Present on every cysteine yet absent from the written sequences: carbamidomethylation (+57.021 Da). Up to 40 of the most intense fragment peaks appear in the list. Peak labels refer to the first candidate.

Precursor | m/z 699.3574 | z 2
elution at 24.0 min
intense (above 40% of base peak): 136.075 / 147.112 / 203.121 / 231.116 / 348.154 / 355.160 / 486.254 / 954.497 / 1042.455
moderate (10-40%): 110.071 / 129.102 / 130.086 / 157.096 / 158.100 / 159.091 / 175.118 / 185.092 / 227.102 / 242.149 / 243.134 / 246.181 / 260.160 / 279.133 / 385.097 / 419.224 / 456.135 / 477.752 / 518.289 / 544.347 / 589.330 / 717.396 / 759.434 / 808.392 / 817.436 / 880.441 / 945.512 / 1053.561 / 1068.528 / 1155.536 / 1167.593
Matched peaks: 147.112: y1 +K; 419.224: y5; 518.289: y6 +V; 589.330: y7 +A; 880.441: y9 +YQ; 1068.528: y11 +ST; 1167.593: y12 +V; 231.116: b2 +MV; 129.102: y1-H2O; 130.086: y1-NH3; 203.121: a2; 136.075: imm. Y
Interpretation: MVVSTYQAVSGAGK
Match confidence: 99%
Modifications: none | Molecular formula: C60H100N16O20S | Precursor error: -1.3 ppm | Explained intensity: 39% | Bond coverage: 7 of 13 | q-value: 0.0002 | Observed mass: 1396.700 Da | Order not fixed by the main ion series: M1-V2, S4-T5, Y6-Q7, S10-G13

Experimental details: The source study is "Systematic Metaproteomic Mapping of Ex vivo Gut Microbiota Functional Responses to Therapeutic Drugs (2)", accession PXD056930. Sample conditions: organism: human gut metagenome; material: feces (ex vivo cultured gut microbiota). Digestion was done with trypsin. The fragmentation method was HCD, and the measurements were made on Orbitrap Exploris 480.